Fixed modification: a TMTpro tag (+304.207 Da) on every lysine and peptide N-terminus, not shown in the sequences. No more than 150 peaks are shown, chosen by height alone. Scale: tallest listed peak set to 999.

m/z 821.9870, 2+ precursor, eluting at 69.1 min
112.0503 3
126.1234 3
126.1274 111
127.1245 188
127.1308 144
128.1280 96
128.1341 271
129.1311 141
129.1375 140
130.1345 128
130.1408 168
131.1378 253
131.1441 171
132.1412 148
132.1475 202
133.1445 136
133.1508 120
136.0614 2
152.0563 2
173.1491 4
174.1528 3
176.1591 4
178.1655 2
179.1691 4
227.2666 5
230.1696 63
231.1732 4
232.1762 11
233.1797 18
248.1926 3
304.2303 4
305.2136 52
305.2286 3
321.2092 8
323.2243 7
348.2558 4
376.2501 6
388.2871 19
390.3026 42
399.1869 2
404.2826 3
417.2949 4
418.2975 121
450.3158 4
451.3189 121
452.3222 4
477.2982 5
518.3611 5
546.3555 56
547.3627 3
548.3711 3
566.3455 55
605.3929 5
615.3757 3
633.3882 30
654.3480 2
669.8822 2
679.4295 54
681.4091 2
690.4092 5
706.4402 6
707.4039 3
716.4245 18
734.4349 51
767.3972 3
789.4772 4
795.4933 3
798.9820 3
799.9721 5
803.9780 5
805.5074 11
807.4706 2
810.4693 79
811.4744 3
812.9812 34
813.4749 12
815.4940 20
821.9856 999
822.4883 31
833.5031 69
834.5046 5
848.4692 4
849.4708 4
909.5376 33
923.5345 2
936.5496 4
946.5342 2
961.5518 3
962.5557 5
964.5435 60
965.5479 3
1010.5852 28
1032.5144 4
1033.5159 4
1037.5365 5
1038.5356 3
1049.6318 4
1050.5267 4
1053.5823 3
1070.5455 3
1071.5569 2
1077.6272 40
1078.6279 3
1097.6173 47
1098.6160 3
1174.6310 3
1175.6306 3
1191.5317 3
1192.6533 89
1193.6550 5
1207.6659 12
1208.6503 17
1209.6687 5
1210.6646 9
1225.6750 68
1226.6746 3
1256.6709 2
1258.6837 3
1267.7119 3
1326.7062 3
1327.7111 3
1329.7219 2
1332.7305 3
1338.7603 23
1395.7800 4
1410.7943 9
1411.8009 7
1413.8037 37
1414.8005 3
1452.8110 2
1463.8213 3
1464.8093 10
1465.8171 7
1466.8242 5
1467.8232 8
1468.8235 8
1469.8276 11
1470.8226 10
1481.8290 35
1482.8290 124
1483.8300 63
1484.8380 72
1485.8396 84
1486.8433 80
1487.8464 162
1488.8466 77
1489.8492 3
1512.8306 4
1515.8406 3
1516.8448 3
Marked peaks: y(1) = 451.32, y(2) = 566.35, y(3) = 679.43, y(4) = 810.47, y(5) = 909.54, y(6) = 1010.59, y(7) = 1097.62, y(8) = 1225.68, b(1) = 418.30, b(2) = 546.36, b(3) = 633.39, b(4) = 734.43, b(5) = 833.50, b(6) = 964.54, b(7) = 1077.63, b(8) = 1192.65, y(8)-H2O = 1207.67, y(8)-NH3 = 1208.65, b(3)-H2O = 615.38, b(4)-H2O = 716.42, b(5)-H2O = 815.49, b(6)-H2O = 946.53, b(8)-NH3 = 1175.63, a(1) = 390.30, a(2) = 518.36, a(3) = 605.39, a(4) = 706.44, a(5) = 805.51, a(6) = 936.55, a(7) = 1049.63, precursor-H2O++ = 812.98, precursor++ = 821.99, whole tag = 305.21, reporter = 126.12, reporter = 126.13, reporter = 127.12, reporter = 127.13, reporter = 128.13, reporter = 128.13, reporter = 129.13, reporter = 129.14, reporter = 130.13, reporter = 130.14, reporter = 131.14, reporter = 131.14, reporter = 132.14, reporter = 132.15, reporter = 133.14, reporter = 133.15, y(1) 13C = 452.32, b(2) 13C = 547.36, y(4) 13C = 811.47, precursor++ 13C = 822.49, b(5) 13C = 834.50, b(6) 13C = 965.55, b(7) 13C = 1078.63, y(7) 13C = 1098.62, b(8) 13C = 1193.66, y(8) 13C = 1226.67
Possible peptides:
#1 IQSTVMLDK - 0.99
Calculated monoisotopic mass: 1641.9621 Da; Precursor error: -1.6 ppm; Intensity explained: 80%; Bond coverage: 8 of 8; Protein match: Signal transducer and activator of transcription 1-alpha/beta (STAT1, P42224); Position in protein: 130-138; Protein's organism: Homo sapiens; Neutral mass: 1641.959 Da

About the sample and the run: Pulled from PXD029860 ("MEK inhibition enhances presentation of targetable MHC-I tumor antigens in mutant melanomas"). Source organism: Homo sapiens. The sample: strain: SK-MEL-28; material: melanoma cells. Digest: trypsin. Measured on Orbitrap Exploris 480 (HCD).